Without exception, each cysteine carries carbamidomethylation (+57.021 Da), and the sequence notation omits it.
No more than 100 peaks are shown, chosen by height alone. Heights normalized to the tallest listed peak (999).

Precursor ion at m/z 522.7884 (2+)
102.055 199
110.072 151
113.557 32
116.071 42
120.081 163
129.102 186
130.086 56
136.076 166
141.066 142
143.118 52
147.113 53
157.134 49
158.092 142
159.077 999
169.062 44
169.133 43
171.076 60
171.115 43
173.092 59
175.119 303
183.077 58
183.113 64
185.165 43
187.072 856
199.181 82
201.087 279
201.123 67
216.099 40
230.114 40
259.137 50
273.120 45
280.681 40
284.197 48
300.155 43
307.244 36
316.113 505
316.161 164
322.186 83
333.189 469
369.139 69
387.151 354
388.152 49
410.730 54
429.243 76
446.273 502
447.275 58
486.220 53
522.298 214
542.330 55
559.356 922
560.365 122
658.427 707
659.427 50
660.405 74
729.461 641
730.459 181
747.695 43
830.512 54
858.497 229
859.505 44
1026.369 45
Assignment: DAEAVILGTR (0.99)
Error: +1.1 ppm
Share of listed intensity explained: 77%
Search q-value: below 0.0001
Source protein: Mannose-1-phosphate guanyltransferase (NCU05937, Q7S2E1)
Residues: 152-161
Organism: Neurospora crassa
Observed mass: 1043.562 Da
Stretches of unproven order: D1-A2, G8-T9
Annotated peaks:
175.119 y1
333.189 y3
446.273 y4
559.356 y5
658.427 y6
729.461 y7
858.497 y8
187.072 b2
316.113 b3
387.151 b4
486.220 b5
158.092 y1-NH3
259.137 y2-NH3
316.161 y3-NH3
429.243 y4-NH3
542.330 y5-NH3
169.062 b2-H2O
369.139 b4-H2O
159.077 a2
173.092 AE-CO internal
183.077 AE-H2O internal
201.087 AE internal
284.197 AVI internal
300.155 EAV internal
102.055 imm E
388.152 b4 isotope
447.275 y4 isotope
659.427 y6 isotope
730.459 y7 isotope
859.505 y8 isotope

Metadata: Source species: Neurospora crassa. The sample: strain: FGSC 2489; genotype: wild type; medium: Vogel's salts, pre-grown on 2% sucrose; treatment: D-galacturonic acid + L-rhamnose; dose: 1 mM each; time: 2 minute. Proteolytic enzyme: trypsin. Spectra were acquired on Q Exactive.